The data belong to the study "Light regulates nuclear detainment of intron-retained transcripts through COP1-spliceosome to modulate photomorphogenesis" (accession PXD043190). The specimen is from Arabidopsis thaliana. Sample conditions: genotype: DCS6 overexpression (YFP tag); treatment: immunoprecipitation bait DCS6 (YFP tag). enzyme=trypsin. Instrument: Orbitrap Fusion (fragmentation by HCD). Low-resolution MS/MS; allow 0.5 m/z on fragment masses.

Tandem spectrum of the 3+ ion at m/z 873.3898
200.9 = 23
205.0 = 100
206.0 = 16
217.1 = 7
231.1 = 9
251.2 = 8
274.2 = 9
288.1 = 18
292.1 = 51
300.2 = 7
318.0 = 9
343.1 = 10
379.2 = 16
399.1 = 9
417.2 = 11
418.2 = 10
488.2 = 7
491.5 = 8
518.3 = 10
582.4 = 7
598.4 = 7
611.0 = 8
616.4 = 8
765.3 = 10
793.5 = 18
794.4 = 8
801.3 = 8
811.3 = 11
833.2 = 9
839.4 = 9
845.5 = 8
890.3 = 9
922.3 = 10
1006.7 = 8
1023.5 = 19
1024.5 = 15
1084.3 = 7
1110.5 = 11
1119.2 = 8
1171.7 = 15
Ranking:
  AESETGEEGPMVTESDIQHIVSSW [0.90]
Mods: none
Formula: C110H168N28O44S
Theoretical neutral mass: 2617.1490 Da
Precursor error: -0.5 ppm
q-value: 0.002
From protein: Chaperone protein ClpC1, chloroplastic (CLPC1, Q9FI56)
Residues the ladder does not order: A1-E2, G6-E8, P10-E14, S15-V21
Assignments:
200.9 = 23 = b2+
205.0 = 100 = y1+
206.0 = 16 = ?
217.1 = 7 = ?
231.1 = 9 = ?
251.2 = 8 = ?
274.2 = 9 = y2-H2O+
288.1 = 18 = b3+
292.1 = 51 = y2+
300.2 = 7 = ?
318.0 = 9 = ?
343.1 = 10 = ?
379.2 = 16 = y3+
399.1 = 9 = b4-H2O+
417.2 = 11 = b4+
418.2 = 10 = ?
488.2 = 7 = ?
491.5 = 8 = ?
518.3 = 10 = b5+
582.4 = 7 = ?
598.4 = 7 = ?
611.0 = 8 = ?
616.4 = 8 = ?
765.3 = 10 = ?
793.5 = 18 = ?
794.4 = 8 = ?
801.3 = 8 = ?
811.3 = 11 = ?
833.2 = 9 = b8+
839.4 = 9 = y7-NH3+
845.5 = 8 = ?
890.3 = 9 = b9+
922.3 = 10 = ?
1006.7 = 8 = ?
1023.5 = 19 = ?
1024.5 = 15 = ?
1084.3 = 7 = ?
1110.5 = 11 = ?
1119.2 = 8 = ?
1171.7 = 15 = y10+